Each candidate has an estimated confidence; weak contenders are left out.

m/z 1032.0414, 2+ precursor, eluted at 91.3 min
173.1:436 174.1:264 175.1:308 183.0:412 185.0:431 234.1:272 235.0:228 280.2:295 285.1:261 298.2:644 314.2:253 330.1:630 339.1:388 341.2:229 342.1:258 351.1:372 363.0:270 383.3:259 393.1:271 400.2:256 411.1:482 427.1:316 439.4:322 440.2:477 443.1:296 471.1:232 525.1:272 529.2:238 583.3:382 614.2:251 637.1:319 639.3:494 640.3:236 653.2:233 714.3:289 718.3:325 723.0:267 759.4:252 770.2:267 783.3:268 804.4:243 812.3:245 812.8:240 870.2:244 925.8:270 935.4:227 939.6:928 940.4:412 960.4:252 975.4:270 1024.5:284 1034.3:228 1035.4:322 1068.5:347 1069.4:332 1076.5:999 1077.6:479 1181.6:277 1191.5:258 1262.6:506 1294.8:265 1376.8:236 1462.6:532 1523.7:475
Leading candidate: LPSIEFNADHPFLFFIR
Confidence: high
Modified residues: none
Formula: C101H143N23O24
Theoretical neutral mass: 2062.0676 Da
Matched intensity: 33%
Cleavages seen: 10 of 16
Observed mass: 2062.068 Da
Labelled peaks:
| m/z | ion |
|---|---|
| 175.1 | y1 |
| 183.0 | a2 |
| 280.2 | b3-18 |
| 298.2 | b3 |
| 393.1 | b4-18 |
| 411.1 | b4 |
| 783.3 | b7-18 |
| 939.6 | y7 |
| 940.4 | y7 isotope |
| 975.4 | y16(2+) |
| 1076.5 | y8 |
| 1077.6 | y8 isotope |
| 1191.5 | y9 |
| 1262.6 | y10 |
| 1376.8 | y11 |
| 1523.7 | y12 |

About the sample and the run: Digestion protease: trypsin. The data were collected using HCD fragmentation. Fragment masses are of low resolution, good to about 0.5 m/z.